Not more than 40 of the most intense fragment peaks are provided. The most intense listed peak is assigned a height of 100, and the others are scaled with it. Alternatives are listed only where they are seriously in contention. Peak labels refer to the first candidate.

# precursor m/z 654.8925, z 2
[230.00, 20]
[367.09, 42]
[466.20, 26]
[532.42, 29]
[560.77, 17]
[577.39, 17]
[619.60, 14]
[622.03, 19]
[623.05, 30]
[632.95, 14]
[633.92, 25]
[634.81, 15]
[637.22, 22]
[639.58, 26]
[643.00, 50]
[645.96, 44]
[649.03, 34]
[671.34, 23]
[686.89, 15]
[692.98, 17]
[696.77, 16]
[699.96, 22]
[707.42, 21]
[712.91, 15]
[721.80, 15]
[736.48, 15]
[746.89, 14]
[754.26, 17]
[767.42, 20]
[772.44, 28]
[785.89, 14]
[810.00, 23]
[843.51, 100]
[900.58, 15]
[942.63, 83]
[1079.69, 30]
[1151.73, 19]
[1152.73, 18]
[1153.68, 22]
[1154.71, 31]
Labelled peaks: 367.09 b1 | 466.20 b2 | 645.96 prec-H2O++ | 707.42 b5 | 772.44 y7 | 843.51 y8 | 942.63 y9
Likeliest peptide: (tmt)-HVAGLWAGLR [0.90]
Chemical formula: C58[13C]4H98N17[15N]O13; Explained intensity: 33%; Backbone bonds with an ion: 4 of 9; From protein: EMILIN-1 (EMILIN1, Q9Y6C2); Position in protein: 754-763

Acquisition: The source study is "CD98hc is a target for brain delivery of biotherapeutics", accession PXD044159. The biological material was derived from Homo sapiens. The proteins had been digested by trypsin. Acquired on Orbitrap Fusion with CID. The fragment scans are low resolution (about ±0.5 m/z).